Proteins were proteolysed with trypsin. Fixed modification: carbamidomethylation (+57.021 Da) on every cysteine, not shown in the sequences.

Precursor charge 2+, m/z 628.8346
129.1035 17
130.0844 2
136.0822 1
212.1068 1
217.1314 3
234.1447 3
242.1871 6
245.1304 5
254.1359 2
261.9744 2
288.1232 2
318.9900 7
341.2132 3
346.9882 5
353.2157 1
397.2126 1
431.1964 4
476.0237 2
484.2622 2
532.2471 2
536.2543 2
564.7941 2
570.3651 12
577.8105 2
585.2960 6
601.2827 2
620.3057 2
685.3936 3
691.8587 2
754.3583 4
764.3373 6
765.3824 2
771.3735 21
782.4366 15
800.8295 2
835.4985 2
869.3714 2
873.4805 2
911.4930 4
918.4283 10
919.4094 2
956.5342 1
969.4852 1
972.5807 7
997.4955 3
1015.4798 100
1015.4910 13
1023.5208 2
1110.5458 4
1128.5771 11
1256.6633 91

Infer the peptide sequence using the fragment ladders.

Precursor (2+) at m/z 628.8346: neutral mass 1255.655 Da.

The y ions, taken from the C-terminus, build up from water plus a proton (19.018):
y2 234.1447: +215.1269 = a gap consistent with K + S
y3 397.2126: +163.0679 = Y
y5 585.2960: +188.0834 = a gap consistent with S + T
y6 771.3735: +186.0775 = W
y7 918.4283: +147.0548 = F
y8 1015.4910: +97.0627 = P
y9 1128.5771: +113.0861 = L/I
The last y ion falls 128.08 short of MH+, which corresponds to K

Starting from a proton (1.007), the b series reads from the N-terminus:
b2 242.1871: +241.1798 = a gap consistent with K + L/I
b ion 1023.5208: +781.3337 = an unresolved gap
b ion 1110.5458: +87.0250 = S
From the last b ion to the whole peptide (MH+ - H2O): 128.11 = K

These steps get as far as KLPFW{188.0834}YSK, leaving the gaps open. I and L are not distinguished.

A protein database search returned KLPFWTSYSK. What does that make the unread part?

188.0834 = TS (calculated 188.080)
Its calculated mass is 1255.660 Da, and the precursor gives 1255.655.

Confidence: firm
Fragment ions:
precursor: 1256.66
y6: 771.37
y1-18: 129.10
y8: 1015.49
y9: 1128.58
y7: 918.43
y5: 585.30
b2: 242.19
b9: 1110.55
y6-17: 754.36
y8-18: 997.50
y2: 234.14
b8: 1023.52
y9(2+): 564.79
y1-17: 130.08
y3: 397.21